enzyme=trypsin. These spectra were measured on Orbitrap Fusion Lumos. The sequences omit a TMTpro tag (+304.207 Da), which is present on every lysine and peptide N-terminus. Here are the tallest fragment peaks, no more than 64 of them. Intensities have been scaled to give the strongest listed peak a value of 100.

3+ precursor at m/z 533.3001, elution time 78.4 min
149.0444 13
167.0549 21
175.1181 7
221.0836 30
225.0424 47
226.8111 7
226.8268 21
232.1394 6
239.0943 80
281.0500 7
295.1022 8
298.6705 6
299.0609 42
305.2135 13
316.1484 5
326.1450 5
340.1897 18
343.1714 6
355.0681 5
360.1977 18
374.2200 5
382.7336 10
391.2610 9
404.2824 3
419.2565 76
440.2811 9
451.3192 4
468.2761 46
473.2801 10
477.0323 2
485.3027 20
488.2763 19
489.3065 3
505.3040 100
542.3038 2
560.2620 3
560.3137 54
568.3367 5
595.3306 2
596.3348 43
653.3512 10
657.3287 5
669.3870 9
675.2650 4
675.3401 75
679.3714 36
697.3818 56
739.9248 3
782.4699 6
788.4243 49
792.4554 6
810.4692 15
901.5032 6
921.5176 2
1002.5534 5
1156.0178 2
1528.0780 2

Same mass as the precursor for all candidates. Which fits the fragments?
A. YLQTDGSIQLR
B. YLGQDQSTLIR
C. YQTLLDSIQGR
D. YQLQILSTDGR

C
Looking at matched b and y ions, we get 4 for A, 2 for B, 13 for C and 5 for D.

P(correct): 99%
Ions assigned:
175.1181 y1
232.1394 y2
360.1977 y3
473.2801 y4
560.3137 y5
675.3401 y6
788.4243 y7
901.5032 y8
1002.5534 y9
468.2761 b1
596.3348 b2
697.3818 b3
810.4692 b4
343.1714 y3-NH3
542.3038 y5-H2O
657.3287 y6-H2O
679.3714 b3-H2O
792.4554 b4-H2O
440.2811 a1
568.3367 a2
669.3870 a3
782.4699 a4
316.1484 int LDS
305.2135 intact tag